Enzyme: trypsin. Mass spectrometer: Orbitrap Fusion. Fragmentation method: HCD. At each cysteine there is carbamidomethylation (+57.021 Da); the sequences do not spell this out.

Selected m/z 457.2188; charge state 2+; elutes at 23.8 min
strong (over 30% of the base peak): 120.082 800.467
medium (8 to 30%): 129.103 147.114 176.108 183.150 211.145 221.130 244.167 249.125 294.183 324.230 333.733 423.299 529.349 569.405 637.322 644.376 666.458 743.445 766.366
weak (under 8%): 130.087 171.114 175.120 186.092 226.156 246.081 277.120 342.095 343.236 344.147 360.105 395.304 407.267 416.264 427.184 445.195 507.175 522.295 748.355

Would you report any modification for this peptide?
No modification to report.

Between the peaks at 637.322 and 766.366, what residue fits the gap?
The gap equals 129.044 and corresponds to glutamate (E), which has a residue mass of 129.043.

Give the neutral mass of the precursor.
The neutral mass is 912.423 Da, from (m/z − 1.00728) × 2.

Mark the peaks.
120.082: Imm-F | 249.125: a2 | 294.183: y2 | 637.322: y5 | 766.366: y6 | 147.114: y1 | 129.103: y1-18 | 344.147: int. DDI | 360.105: int. EDD | 407.267: y3 | 277.120: b2 | 522.295: y4 | 748.355: y6-18 | 342.095: int. EDD-18 | 507.175: b4 | 130.087: y1-17

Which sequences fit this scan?
FEDDIFK
Reliability: 99%
Other contenders: -

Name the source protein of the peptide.
Glutamate synthase (NADPH) large chain (KsCSTR_24380, Q1Q3W5, Kuenenia stuttgartiensis), residues 382 to 388.